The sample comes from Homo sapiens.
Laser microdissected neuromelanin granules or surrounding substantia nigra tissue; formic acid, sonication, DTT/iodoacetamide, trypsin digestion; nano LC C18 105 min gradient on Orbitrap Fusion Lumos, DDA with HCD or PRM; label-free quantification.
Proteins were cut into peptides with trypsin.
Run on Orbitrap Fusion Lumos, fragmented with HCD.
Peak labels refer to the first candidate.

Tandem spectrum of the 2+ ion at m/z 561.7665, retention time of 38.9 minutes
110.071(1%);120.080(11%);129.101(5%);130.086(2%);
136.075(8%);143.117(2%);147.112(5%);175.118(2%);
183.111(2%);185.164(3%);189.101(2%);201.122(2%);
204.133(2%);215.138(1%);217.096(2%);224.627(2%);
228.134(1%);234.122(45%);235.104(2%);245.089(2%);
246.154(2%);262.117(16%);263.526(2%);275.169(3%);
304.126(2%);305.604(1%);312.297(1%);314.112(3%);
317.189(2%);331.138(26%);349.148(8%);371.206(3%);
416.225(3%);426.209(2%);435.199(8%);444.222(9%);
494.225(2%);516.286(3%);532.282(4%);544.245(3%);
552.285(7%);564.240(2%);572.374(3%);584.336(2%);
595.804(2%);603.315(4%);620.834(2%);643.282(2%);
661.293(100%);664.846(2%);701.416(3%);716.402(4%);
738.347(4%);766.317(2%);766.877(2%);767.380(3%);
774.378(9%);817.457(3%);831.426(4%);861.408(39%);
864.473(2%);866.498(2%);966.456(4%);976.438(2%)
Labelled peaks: 147.112 -> y1 +K, 275.169 -> y2 +Q, 435.199 -> y3 +C[Carbamidomethyl], 564.240 -> y4 +E, 661.293 -> y5 +P, 774.378 -> y6 +I, 861.408 -> y7 +S, 262.117 -> b2 +[Carbamidomethyl]-GF, 349.148 -> b3 +S, 129.101 -> y1-H2O, 130.086 -> y1-NH3, 643.282 -> y5-H2O, 331.138 -> b3-H2O, 444.222 -> b4-H2O, 234.122 -> a2, 183.111 -> SI-H2O internal, 201.122 -> SI internal, 217.096 -> FS-H2O internal, 235.104 -> FS internal, 120.080 -> immonium F
Call: [Carbamidomethyl]-GFSIPEC[Carbamidomethyl]QK [0.60]